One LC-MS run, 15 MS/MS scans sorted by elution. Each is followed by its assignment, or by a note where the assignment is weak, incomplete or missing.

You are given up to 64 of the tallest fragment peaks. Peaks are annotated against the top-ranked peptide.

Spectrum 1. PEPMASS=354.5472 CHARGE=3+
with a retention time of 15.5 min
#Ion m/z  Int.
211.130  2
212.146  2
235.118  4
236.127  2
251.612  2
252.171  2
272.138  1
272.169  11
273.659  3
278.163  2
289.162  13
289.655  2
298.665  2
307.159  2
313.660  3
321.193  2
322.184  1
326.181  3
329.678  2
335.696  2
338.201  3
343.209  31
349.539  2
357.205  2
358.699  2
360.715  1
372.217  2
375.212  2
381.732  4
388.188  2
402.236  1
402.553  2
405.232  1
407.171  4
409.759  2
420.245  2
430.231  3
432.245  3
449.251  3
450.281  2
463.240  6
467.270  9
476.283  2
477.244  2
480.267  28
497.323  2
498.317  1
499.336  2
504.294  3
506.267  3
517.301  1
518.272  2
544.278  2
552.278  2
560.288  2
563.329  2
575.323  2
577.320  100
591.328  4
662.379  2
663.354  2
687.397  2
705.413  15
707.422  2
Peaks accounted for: 235.118 internal-PH, 272.169 y2, 289.162 y5^2, 326.181 y3-NH3, 343.209 y3, 409.759 y7^2, 463.240 y4-NH3, 467.270 y8^2, 480.267 y4, 560.288 y5-NH3, 577.320 y5, 705.413 y6
Candidates, best first:
* KDLKPHAPR (confident)
Mods: none; Calculated mass: 1060.6142 Da; Error: +5.3 ppm; Protein's organism: Phocaeicola dorei; Order not shown by the fragments: P8-R9

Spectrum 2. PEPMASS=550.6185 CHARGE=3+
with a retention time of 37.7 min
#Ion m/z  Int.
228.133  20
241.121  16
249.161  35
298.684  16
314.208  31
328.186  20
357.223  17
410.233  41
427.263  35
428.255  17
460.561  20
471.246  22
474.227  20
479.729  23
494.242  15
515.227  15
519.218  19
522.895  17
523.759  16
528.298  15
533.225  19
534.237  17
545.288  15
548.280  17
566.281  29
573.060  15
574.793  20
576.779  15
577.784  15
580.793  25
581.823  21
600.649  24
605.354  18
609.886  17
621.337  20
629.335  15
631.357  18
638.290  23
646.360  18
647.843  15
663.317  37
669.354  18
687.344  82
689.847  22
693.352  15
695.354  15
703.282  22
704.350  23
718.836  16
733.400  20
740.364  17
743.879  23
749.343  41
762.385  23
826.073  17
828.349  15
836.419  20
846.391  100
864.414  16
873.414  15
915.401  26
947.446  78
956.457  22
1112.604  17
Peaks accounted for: 249.161 a2, 314.208 internal-LVT, 328.186 internal-IDV, 474.227 y8^2, 523.759 y9^2, 687.344 y12^2, 743.879 y13^2, 749.343 y6, 846.391 y7, 947.446 y8
Candidates, best first:
* YIDVLVTPSDEDRK (fairly confident)
Mods: none; Calculated mass: 1648.8308 Da; Error: +1.7 ppm; Protein's organism: Phocaeicola dorei; Order not shown by the fragments: D3-L5, S9-K14

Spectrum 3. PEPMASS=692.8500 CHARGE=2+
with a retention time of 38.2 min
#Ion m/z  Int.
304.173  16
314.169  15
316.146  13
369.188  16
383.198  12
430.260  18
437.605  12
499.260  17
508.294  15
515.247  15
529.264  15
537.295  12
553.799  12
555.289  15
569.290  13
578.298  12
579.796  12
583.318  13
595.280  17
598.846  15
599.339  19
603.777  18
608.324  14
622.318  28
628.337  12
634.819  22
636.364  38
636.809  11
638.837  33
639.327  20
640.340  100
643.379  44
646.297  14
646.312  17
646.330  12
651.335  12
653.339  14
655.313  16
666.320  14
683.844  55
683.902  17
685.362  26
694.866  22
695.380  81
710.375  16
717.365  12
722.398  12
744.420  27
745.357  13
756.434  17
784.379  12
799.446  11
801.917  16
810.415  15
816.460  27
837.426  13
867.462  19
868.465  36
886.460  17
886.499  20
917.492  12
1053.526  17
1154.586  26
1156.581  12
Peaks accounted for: 304.173 a3, 369.188 y3, 569.290 y11-NH3^2, 583.318 y5, 622.318 y6-H2O, 640.340 y6, 683.844 prec-H2O^2, 745.357 b7, 784.379 b8-H2O, 867.462 y8, 1053.526 y10, 1154.586 y11
Candidates, best first:
* VMTGENIGTLVHN (confident)
Mods: none; Calculated mass: 1383.6816 Da; Error: +2.7 ppm; Protein's organism: Phocaeicola dorei; Order not shown by the fragments: V1-M2, G4-E5, N6-I7, T9-L10, V11-N13

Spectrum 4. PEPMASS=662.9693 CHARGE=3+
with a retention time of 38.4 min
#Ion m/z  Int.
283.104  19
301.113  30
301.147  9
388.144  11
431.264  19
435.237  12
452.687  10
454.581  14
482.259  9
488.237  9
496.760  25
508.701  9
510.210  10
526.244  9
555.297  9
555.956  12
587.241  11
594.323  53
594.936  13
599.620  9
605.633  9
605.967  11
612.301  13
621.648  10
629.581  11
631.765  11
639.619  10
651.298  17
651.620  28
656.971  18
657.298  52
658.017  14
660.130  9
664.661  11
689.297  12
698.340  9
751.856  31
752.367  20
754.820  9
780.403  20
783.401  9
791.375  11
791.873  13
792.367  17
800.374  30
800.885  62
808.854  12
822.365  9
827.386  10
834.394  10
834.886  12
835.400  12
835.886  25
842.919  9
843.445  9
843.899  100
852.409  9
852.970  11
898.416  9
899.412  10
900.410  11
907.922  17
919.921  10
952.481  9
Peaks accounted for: 283.104 internal-GEN-H2O, 301.113 internal-GEN, 301.147 y3-NH3, 431.264 y4, 435.237 internal-SPHI, 452.687 b9-H2O^2, 510.210 b10-NH3^2, 594.323 y5, 656.971 prec-H2O^3, 657.298 prec-NH3^3, 780.403 y6, 791.375 y14-NH3^2, 791.873 y14-NH3^2 13C, 792.367 y14-NH3^2 13C2, 834.394 y15-H2O^2, 834.886 y15-NH3^2, 899.412 y16-NH3^2, 907.922 y16^2
Candidates, best first:
* DGESPHIGENGNWYIGNK (tentative)

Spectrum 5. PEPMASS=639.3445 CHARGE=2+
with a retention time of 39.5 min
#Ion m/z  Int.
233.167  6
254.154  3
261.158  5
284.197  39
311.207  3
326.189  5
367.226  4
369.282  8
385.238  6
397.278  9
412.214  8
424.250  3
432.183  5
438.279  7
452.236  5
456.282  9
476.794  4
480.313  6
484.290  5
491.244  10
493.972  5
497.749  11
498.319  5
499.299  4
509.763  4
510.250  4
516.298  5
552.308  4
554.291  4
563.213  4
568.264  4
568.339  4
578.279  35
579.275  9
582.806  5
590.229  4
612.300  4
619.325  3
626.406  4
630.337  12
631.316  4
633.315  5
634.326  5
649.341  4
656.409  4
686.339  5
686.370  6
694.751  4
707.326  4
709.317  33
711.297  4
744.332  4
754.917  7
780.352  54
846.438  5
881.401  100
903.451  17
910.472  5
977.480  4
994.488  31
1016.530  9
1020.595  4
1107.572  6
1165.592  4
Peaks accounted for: 284.197 b3, 397.278 b4, 480.313 b5-H2O, 491.244 y4, 497.749 y9^2, 554.291 y10^2, 578.279 y5, 582.806 y11^2, 630.337 prec-H2O^2, 709.317 y6, 780.352 y7, 881.401 y8, 994.488 y9, 1107.572 y10
Candidates, best first:
* IGIITAMSSEQK (confident)
Mods: none; Calculated mass: 1276.6697 Da; Error: +3.7 ppm; Order not shown by the fragments: S9-K12

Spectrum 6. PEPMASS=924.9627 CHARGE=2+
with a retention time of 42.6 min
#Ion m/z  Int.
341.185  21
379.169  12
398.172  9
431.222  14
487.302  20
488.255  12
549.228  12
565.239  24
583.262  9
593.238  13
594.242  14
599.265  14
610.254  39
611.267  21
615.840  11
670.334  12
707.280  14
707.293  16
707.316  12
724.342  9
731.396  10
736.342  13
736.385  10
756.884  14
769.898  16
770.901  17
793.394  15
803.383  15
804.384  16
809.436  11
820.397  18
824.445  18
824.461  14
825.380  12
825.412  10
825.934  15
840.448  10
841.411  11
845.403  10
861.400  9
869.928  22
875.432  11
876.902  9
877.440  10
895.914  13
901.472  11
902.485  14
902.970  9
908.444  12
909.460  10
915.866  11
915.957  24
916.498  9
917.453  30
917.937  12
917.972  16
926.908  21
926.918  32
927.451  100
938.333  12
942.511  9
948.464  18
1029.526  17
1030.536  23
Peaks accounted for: 487.302 y4, 593.238 b5-NH3, 610.254 b5, 707.316 b6, 769.898 y15^2, 803.383 b7-NH3, 804.384 b7-NH3 13C, 820.397 b7, 901.472 y8, 915.957 prec-H2O^2, 948.464 b9, 1029.526 y10
Candidates, best first:
* FYQGNPIGAAEDVNVVR (fairly confident)
Mods: none; Calculated mass: 1847.9166 Da; Error: -3.1 ppm; Order not shown by the fragments: F1-Y2, Q3-N5, G8-A9, A10-V13, N14-R17

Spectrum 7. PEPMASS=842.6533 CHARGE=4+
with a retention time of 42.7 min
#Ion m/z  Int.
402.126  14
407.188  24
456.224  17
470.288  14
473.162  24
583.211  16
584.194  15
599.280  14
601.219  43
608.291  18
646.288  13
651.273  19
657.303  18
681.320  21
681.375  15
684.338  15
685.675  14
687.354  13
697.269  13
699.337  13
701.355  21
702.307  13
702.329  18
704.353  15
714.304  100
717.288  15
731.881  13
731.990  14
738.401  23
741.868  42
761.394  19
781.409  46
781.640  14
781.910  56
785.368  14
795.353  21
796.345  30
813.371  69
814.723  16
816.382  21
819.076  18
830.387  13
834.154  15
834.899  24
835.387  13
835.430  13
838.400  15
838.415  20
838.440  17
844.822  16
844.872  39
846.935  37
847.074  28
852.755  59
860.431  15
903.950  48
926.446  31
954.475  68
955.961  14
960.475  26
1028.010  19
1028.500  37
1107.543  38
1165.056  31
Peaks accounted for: 402.126 b4, 473.162 b5, 583.211 b6-H2O, 584.194 b6-NH3, 601.219 b6, 685.675 y18^3, 714.304 b7, 781.409 y14^2, 781.910 y14^2 13C, 796.345 b8-NH3, 813.371 b8, 814.723 y22^3, 838.400 prec-NH3^4, 838.415 y15-NH3^2, 846.935 y15^2, 903.950 y16^2, 954.475 y17^2, 1028.010 y18^2
Candidates, best first:
* NDDGAQLVINDGTFTNMSQATVQNHHVAEIK (fairly confident)
Mods: none; Calculated mass: 3366.5899 Da; Error: -1.7 ppm; Order not shown by the fragments: N1-G4, N10-T13, S18-K31

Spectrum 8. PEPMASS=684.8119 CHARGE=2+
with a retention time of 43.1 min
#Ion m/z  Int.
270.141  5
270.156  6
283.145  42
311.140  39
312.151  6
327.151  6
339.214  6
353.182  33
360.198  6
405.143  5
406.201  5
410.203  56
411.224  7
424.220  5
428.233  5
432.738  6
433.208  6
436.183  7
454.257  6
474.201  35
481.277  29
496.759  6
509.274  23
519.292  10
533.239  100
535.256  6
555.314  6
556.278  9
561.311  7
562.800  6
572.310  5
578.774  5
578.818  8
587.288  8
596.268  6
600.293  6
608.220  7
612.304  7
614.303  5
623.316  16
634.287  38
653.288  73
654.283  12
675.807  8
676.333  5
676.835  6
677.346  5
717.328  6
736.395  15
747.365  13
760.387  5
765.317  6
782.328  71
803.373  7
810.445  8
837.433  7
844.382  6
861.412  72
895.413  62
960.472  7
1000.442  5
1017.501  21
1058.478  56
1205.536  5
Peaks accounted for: 283.145 a2, 311.140 b2, 327.151 y5^2, 424.220 internal-FYL, 433.208 y3, 474.201 b3, 587.288 b4, 596.268 y4, 653.288 y5, 675.807 prec-H2O^2, 765.317 y6-NH3, 782.328 y6, 895.413 y7, 1058.478 y8, 1205.536 y9
Candidates, best first:
* YFYLEGYEER (confident)
Mods: none; Calculated mass: 1367.6034 Da; Error: +4.3 ppm; Protein's organism: Phocaeicola dorei; Order not shown by the fragments: E8-R10

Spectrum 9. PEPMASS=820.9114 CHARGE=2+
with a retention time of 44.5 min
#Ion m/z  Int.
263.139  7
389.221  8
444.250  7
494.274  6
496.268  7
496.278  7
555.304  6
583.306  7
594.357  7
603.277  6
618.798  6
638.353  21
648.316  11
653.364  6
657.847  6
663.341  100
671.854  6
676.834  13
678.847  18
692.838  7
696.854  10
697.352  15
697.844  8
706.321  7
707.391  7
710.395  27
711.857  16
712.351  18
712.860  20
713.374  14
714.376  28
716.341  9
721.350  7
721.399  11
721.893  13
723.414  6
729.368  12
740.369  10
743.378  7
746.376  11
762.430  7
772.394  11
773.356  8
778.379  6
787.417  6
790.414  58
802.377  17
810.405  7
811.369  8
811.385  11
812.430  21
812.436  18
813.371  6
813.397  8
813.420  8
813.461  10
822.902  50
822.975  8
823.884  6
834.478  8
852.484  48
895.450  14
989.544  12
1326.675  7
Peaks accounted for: 496.278 y4, 583.306 b6, 663.341 y12^2, 723.414 y6, 746.376 b7, 895.450 y8
Candidates, best first:
* TDVPGLYGDVQFTTK (fairly confident)
Mods: none; Calculated mass: 1639.8094 Da; Error: -0.7 ppm; Order not shown by the fragments: T1-V3, P4-L6, G8-D9, V10-Q11, F12-K15

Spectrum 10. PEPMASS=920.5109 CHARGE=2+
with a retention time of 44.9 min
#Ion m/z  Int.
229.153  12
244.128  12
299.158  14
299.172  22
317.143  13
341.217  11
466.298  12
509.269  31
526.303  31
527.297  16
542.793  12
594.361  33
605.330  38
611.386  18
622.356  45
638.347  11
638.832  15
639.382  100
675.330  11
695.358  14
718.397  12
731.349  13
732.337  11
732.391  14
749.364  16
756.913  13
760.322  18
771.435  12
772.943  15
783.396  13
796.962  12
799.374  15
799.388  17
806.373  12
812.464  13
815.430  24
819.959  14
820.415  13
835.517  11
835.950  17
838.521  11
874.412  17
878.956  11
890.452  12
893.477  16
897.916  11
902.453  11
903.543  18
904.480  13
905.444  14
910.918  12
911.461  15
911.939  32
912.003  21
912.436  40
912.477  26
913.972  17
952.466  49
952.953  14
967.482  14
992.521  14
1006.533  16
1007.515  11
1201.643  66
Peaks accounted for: 299.172 b3, 509.269 b5-NH3, 526.303 b5, 605.330 y6, 622.356 b6-NH3, 639.382 b6, 771.435 y15^2, 835.517 b8, 904.480 y9, 912.003 prec-NH3^2, 1201.643 y12
Candidates, best first:
* IGQLNLPVTGEITTGQAK (fairly confident)
Mods: none; Calculated mass: 1839.0102 Da; Error: -1.6 ppm; Order not shown by the fragments: I1-Q3, L4-N5, P7-V8, G10-I12, T13-K18

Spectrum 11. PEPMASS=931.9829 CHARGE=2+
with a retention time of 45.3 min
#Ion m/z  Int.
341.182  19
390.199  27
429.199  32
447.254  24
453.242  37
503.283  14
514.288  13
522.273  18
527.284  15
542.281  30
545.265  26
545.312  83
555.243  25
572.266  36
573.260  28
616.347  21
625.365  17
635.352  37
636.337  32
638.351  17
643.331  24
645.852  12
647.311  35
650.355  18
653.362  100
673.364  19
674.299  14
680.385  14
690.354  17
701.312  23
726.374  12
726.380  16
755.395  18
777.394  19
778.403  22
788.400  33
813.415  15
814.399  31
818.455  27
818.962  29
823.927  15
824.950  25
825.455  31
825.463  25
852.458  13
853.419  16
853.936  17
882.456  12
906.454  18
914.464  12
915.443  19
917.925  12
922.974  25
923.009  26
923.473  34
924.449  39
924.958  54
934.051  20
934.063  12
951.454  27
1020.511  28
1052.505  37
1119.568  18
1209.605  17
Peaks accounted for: 390.199 y3, 429.199 b4, 503.283 y4, 514.288 a5, 542.281 b5, 643.331 b6, 650.355 y5, 726.374 b7-H2O, 778.403 y6, 906.454 y7, 922.974 prec-H2O^2, 923.473 prec-NH3^2, 1020.511 y8, 1119.568 y9
Candidates, best first:
* GELEITTVNQQFLQDK (confident)
Mods: none; Calculated mass: 1861.9422 Da; Error: +4.9 ppm; Protein's organism: Phocaeicola dorei; Order not shown by the fragments: G1-E4, Q14-K16

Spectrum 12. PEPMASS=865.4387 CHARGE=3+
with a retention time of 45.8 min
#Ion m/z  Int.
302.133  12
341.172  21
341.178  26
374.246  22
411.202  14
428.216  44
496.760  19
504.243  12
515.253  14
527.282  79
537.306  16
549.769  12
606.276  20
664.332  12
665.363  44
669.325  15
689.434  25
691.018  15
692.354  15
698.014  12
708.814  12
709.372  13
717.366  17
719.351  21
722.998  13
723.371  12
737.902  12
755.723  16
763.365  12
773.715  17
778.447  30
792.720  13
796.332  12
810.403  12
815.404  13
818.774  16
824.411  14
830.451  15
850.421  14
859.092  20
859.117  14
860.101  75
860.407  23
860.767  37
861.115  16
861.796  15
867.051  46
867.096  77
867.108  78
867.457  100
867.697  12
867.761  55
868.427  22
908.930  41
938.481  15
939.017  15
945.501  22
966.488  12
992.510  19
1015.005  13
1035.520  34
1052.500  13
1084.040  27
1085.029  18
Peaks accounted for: 374.246 b3, 537.306 b4, 606.276 y5, 665.363 b5, 719.351 y6, 737.902 b12^2, 778.447 b6, 830.451 b14^2, 860.407 y15^2, 908.930 y16^2, 938.481 b16^2
Candidates, best first:
* LFIYQIPDKELNANSEITDKNE (fairly confident)
Mods: none; Calculated mass: 2593.2912 Da; Error: +1.2 ppm; Order not shown by the fragments: L1-I3, D8-N12, A13-N14, S15-E16, T18-E22

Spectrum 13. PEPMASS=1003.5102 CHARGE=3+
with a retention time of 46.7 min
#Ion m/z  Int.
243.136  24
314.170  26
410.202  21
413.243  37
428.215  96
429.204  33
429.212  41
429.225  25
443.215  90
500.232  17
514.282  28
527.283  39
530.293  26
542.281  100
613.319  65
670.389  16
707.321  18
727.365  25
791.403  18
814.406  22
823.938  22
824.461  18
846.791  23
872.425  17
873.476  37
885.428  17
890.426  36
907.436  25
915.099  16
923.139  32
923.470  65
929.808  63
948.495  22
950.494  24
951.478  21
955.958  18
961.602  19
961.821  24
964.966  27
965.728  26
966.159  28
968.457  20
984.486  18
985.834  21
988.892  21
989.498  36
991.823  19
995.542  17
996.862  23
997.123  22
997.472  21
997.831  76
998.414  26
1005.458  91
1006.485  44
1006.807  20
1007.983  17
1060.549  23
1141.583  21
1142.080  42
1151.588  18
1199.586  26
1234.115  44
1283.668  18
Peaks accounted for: 243.136 b2, 314.170 b3, 443.215 b4, 542.281 b5, 613.319 b6, 670.389 y6, 727.365 b7, 823.938 y15^2, 872.425 b8-H2O, 873.476 y16^2, 890.426 b8, 907.436 b16^2, 995.542 y9, 997.831 prec-NH3^3, 1141.583 y20^2, 1142.080 y20^2 13C, 1234.115 y22^2, 1283.668 y23^2
Candidates, best first:
* IEAEVANYNQMVLNHSISPLDNPAQIK (fairly confident)
Mods: none; Calculated mass: 3007.5073 Da; Error: +0.5 ppm; Protein's organism: Phocaeicola dorei; Order not shown by the fragments: I1-E2, N9-M11, L13-S16, I17-S18, P19-D21, N22-K27

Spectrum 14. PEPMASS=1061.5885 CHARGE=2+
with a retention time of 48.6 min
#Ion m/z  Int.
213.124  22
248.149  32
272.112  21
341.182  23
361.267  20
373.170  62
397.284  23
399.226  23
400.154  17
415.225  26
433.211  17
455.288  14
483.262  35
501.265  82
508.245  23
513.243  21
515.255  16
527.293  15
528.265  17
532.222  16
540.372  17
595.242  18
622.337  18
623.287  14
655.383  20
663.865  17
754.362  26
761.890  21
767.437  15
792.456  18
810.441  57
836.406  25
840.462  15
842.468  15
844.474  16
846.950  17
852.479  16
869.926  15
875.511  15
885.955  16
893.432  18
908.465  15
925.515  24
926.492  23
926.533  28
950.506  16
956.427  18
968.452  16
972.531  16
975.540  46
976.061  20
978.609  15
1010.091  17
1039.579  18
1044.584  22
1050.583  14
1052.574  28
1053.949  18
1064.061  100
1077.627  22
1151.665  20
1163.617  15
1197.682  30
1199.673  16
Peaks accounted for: 373.170 b4, 455.288 internal-IDLI, 483.262 b5-H2O, 501.265 b5, 792.456 b8-H2O, 842.468 y8, 846.950 b16^2, 875.511 y16^2, 908.465 b9-NH3, 925.515 b9, 1052.574 prec-H2O^2, 1151.665 b11, 1197.682 y11
Candidates, best first:
* GDVTKPVIDLIEPEEGAVLK (fairly confident)
Mods: none; Calculated mass: 2121.1569 Da; Error: +2.6 ppm; Order not shown by the fragments: G1-T4, P6-D9, P13-G16, A17-K20

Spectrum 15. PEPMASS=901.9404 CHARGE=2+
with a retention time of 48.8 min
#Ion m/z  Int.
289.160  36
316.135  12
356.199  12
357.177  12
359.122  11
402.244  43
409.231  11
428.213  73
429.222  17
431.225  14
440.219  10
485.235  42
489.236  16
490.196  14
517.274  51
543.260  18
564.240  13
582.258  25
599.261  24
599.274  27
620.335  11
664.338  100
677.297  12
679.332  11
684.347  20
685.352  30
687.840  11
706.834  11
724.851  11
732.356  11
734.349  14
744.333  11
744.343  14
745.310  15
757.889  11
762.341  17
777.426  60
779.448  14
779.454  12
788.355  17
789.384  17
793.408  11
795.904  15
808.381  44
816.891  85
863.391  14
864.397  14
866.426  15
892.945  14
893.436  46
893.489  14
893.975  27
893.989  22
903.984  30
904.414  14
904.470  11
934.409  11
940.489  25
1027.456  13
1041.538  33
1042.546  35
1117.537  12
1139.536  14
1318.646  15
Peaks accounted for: 289.160 y2, 402.244 y3, 485.235 b5, 517.274 y4, 582.258 b7-NH3, 599.274 b7, 664.338 y5, 734.349 a8, 744.333 b8-H2O, 745.310 b8-NH3, 762.341 b8, 777.426 y6, 808.381 y14-NH3^2, 816.891 y14^2, 863.391 b9, 864.397 b9 13C, 866.426 y15^2, 892.945 prec-H2O^2, 893.436 prec-NH3^2, 940.489 y7, 1041.538 y8, 1042.546 y8 13C, 1139.536 b11, 1318.646 y11
Candidates, best first:
* AVGQEGGYTYIFDLNR (confident)
Mods: none; Calculated mass: 1801.8635 Da; Error: +1.5 ppm; Order not shown by the fragments: G3-E5, N15-R16

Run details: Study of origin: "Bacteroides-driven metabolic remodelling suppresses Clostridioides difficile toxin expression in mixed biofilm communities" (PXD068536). The sample comes from Phocaeicola dorei CL02T00C15. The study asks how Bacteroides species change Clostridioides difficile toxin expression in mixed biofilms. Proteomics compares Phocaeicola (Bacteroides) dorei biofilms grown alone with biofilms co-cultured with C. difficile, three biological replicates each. Sample conditions: strain: CL02T00C15; medium: SAB+ broth. Protease: trypsin. The instrument used was timsTOF Pro.